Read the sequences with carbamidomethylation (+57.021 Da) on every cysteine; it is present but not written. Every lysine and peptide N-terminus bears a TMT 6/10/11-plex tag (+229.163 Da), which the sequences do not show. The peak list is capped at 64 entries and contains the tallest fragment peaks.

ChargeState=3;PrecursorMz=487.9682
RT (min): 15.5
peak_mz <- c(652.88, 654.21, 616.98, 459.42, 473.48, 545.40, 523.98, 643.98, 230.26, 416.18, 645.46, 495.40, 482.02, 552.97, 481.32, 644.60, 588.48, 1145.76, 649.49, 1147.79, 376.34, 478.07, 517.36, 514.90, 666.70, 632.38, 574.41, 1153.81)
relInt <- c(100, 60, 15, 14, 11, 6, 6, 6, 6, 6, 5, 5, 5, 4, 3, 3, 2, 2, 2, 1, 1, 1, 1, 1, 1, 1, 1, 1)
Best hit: GEESKPK (prob. 70%); GEEKSPK (prob. 30%)
More than one sequence is compatible with the scan.
What each peak is (best match):
m/z 376.34: y1
m/z 473.48: y2
m/z 459.42: y4^2
m/z 523.98: y5^2
m/z 588.48: y6^2
m/z 545.40: b3
m/z 632.38: b4
m/z 495.40: b5^2
m/z 482.02: parent-H2O^3

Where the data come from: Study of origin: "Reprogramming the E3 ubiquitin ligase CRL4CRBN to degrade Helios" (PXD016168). Biological source: Homo sapiens. Cleavage enzyme: trypsin. Which instrument and fragmentation? Orbitrap Fusion Lumos and CID. MS2 resolution: low (0.5 m/z tolerance).